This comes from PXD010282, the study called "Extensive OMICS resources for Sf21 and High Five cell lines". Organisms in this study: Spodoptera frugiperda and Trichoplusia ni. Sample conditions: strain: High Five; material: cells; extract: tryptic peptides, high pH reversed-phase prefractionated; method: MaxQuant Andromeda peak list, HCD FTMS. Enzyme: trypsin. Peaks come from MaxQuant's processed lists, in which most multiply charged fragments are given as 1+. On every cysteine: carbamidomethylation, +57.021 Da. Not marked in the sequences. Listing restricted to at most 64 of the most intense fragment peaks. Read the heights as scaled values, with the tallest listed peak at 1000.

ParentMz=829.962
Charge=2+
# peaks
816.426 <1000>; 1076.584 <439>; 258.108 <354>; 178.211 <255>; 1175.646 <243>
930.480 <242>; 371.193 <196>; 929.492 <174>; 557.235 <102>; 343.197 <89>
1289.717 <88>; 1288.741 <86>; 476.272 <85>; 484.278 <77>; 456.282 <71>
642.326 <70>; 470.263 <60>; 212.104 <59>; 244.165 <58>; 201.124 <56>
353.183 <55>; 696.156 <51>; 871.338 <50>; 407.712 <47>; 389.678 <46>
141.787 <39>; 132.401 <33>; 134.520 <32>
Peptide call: EGAILVFLPGWSEIK (high)
Modifications: none | Molecular formula: C80H123N17O21 | Calculated monoisotopic mass: 1657.9079 Da | Cleavages seen: 6 of 14 | Neutral mass: 1657.909 Da | Order taken from the database: E1-A3, F7-L8, P9-W11, S12-K15
Fragment annotation: 476.27 -> y4, 816.43 -> y7, 1076.58 -> y9, 1175.65 -> y10, 1288.74 -> y11, 258.11 -> b3, 371.19 -> b4, 484.28 -> b5, 353.18 -> b4-H2O, 343.20 -> a4, 456.28 -> a5, 557.24 -> internal PGWSE